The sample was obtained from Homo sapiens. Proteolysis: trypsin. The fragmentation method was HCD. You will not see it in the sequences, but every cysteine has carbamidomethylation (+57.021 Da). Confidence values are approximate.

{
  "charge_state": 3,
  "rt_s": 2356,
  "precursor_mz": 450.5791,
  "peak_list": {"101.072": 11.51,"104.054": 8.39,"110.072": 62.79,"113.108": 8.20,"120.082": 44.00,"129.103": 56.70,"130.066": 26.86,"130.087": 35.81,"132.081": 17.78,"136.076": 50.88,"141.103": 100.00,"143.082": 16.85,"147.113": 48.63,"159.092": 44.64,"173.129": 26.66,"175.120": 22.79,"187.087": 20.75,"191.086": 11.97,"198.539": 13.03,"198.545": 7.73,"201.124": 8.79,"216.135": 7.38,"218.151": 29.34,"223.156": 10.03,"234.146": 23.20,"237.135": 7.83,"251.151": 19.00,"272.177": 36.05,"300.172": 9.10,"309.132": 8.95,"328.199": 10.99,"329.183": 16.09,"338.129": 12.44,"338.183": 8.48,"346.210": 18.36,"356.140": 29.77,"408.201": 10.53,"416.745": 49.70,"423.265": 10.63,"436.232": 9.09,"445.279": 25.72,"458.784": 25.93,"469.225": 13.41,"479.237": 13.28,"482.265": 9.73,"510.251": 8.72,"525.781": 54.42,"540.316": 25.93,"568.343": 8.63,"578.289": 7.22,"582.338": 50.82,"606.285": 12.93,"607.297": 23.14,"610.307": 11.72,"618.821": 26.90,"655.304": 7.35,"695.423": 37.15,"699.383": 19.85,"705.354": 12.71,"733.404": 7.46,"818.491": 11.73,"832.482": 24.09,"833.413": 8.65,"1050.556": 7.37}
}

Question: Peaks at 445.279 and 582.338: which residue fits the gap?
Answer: A residue mass of 137.059, that of histidine (H), matches the observed gap of 137.059.

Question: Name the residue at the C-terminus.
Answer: K, that is, lysine.

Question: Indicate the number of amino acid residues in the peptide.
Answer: Residues: 11.

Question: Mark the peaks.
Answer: 147.113 y1 | 218.151 y2 | 346.210 y3 | 445.279 y4 | 582.338 y5 | 695.423 y6 | 832.482 y7 | 416.745 y7^2+ | 482.265 y8^2+ | 1050.556 y9 | 525.781 y9^2+ | 618.821 y10^2+ | 300.172 b2 | 655.304 b5 | 129.103 y1-H2O | 130.087 y1-NH3 | 201.124 y2-NH3 | 328.199 y3-H2O | 329.183 y3-NH3 | 610.307 y10-NH3^2+ | 272.177 a2 | 223.156 int HL-CO | 237.135 int HV | 251.151 int HL | 338.129 int SMH-H2O | 356.140 int SMH | 436.232 int HVQA | 469.225 int SMHL | 101.072 Q immonium | 104.054 M immonium | 110.072 H immonium | 159.092 W immonium

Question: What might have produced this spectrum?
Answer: LWSMHLHVQAK [99%]

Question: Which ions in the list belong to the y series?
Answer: y1, y2, y3, y4, y5, y6, y7, y8, y9 and y10.